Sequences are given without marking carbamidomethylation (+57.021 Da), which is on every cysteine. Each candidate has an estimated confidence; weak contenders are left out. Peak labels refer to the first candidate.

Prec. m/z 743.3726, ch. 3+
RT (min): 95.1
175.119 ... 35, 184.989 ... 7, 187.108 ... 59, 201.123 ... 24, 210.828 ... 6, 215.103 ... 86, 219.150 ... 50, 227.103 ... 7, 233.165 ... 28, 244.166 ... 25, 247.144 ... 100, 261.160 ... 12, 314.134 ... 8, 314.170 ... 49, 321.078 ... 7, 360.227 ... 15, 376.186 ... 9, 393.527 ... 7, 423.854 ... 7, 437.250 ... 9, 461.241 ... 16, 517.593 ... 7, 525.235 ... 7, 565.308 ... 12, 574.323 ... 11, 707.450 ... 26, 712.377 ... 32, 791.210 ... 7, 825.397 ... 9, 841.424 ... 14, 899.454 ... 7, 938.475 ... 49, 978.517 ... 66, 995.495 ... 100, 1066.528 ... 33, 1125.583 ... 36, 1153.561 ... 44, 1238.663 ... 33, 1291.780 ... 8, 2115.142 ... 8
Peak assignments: [(175.119, "y1"), (187.108, "a2"), (215.103, "b2"), (219.150, "int VF-CO"), (227.103, "int PE"), (233.165, "int FL-CO"), (247.144, "int VF"), (261.160, "int FL"), (314.170, "b3"), (360.227, "int VFL"), (437.250, "y3"), (461.241, "b4"), (565.308, "y4"), (574.323, "b5"), (712.377, "y5"), (841.424, "y6"), (938.475, "y7"), (995.495, "y8"), (1066.528, "y9"), (1153.561, "y10")]
Leading candidate: DVVFLIDGSQSAGPEFQYVR selected as M+1 (90%)
Molecular formula: C101H151N25O32
Monoisotopic mass: 2226.0957 Da
Share of listed intensity explained: 71%
Species: Homo sapiens
Order taken from the database: D1-V2, I6-Q10, Y18-V19

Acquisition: The sample is from Homo sapiens. Experimental condition: strain: primary adipose-derived stem cells; medium: StemPro E8 serum- and albumin-free medium; time: 24 h preconditioning; method: nanoUPLC C18 reversed phase, Q Exactive Plus, positive mode, label-free. Protease for the digest: trypsin. How were the ions fragmented? By HCD.